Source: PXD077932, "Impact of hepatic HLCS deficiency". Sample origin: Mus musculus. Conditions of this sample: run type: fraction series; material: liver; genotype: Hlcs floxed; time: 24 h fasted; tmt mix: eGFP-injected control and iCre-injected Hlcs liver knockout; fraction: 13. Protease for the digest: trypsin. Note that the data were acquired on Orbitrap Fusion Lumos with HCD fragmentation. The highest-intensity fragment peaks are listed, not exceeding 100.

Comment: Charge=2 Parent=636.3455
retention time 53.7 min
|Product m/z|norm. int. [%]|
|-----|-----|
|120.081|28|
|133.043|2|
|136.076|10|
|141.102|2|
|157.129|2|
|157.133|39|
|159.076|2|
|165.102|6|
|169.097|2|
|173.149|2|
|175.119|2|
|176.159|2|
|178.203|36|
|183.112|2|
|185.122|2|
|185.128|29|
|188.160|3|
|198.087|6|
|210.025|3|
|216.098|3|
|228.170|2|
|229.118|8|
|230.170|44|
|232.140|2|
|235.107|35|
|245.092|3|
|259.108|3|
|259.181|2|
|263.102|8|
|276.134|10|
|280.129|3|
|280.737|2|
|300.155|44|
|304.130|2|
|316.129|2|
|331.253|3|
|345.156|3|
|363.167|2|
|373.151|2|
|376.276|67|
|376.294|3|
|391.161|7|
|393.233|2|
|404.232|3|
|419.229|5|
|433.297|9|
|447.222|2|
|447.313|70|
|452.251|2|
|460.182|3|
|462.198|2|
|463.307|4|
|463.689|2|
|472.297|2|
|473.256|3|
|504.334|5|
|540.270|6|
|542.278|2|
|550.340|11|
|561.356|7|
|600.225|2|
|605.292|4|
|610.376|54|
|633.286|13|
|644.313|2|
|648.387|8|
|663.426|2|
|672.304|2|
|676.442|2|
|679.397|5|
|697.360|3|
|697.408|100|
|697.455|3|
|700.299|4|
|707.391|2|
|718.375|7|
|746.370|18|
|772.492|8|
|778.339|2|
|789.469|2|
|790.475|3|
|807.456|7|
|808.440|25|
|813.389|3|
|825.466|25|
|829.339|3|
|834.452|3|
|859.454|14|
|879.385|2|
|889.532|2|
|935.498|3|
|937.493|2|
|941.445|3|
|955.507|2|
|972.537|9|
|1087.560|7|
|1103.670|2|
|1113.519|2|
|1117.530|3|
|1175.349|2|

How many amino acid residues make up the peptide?
A total of 9 residues.

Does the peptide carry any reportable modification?
Yes (a TMT 6/10/11-plex tag on K9).

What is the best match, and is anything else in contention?
1. ALDFQSYAK(tmt) (99%)

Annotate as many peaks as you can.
[(120.081, "imm(F)"), (136.076, "imm(Y)"), (157.133, "a2"), (185.128, "b2"), (198.087, "internal QS-18"), (216.098, "internal QS"), (229.118, "internal LD"), (230.170, "tag ion"), (235.107, "internal YA"), (263.102, "internal DF"), (276.134, "internal FQ"), (300.155, "b3"), (345.156, "internal FQS-18"), (363.167, "internal FQS"), (376.276, "y1"), (391.161, "internal DFQ"), (404.232, "y5-18^2"), (419.229, "a4"), (447.222, "b4"), (447.313, "y2"), (610.376, "y3"), (679.397, "y4-18"), (697.408, "y4"), (807.456, "y5-18"), (808.440, "y5-17"), (825.466, "y5"), (879.385, "b8-17"), (955.507, "y6-17"), (972.537, "y6"), (1087.560, "y7")]